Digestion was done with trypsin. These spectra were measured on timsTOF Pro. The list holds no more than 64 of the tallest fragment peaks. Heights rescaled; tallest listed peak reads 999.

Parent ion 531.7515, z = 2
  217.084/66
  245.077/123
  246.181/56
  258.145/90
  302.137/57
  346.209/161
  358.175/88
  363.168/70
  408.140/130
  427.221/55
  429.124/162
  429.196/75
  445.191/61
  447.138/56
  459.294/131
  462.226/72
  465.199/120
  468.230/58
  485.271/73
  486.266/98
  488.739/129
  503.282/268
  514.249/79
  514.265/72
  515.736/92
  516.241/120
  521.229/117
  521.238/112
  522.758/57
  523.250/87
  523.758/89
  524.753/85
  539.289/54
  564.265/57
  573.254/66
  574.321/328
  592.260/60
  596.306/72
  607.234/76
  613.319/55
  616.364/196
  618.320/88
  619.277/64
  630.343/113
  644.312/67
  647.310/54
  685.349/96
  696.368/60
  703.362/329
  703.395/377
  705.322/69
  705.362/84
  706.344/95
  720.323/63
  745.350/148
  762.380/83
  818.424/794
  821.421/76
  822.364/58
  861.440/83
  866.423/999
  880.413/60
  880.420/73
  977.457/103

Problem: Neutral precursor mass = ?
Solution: 1061.488 Da, from (m/z − 1.00728) × 2.

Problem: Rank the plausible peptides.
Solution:
1) DEDSIEQVK (99%)

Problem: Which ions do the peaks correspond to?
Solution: 246.181 [y2], 503.282 [y4], 616.364 [y5], 703.395 [y6], 818.424 [y7], 245.077 [b2], 447.138 [b4], 485.271 [y4-H2O], 429.124 [b4-H2O], 217.084 [a2], 445.191 [int. EDSI]

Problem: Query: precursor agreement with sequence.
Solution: Calc. m/z 531.7511, error +0.7 ppm.